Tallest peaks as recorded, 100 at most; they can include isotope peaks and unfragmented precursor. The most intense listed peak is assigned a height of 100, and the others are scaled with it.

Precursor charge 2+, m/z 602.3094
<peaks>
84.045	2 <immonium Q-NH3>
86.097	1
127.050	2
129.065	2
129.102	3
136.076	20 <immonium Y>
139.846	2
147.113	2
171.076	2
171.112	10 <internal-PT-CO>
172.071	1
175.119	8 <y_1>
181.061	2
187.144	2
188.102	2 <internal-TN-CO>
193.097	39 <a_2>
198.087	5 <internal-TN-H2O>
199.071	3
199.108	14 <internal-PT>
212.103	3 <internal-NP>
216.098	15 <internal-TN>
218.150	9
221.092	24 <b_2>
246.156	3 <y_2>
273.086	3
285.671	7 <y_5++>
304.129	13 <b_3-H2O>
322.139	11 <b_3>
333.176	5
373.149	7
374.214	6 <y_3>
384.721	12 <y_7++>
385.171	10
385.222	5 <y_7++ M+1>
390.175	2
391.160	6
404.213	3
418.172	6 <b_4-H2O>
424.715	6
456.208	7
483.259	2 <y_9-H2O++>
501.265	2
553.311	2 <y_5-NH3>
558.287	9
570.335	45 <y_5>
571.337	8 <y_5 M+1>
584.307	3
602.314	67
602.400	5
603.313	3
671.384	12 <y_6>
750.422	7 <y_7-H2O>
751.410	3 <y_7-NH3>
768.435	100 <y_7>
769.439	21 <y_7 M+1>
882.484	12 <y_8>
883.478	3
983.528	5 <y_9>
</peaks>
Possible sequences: {"GYTNPTPVQAR": "99%"}
Elemental formula: C52H82N16O17 | Matched intensity: 71% | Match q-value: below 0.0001 | Observed mass: 1202.604 Da | Order taken from the database: G1-Y2, P7-V8

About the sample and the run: The sample was sourced from Myxococcus xanthus DK 1622. Recorded for this sample: strain: DK1622 derivative. The digesting enzyme was trypsin. Instrument used: Q Exactive.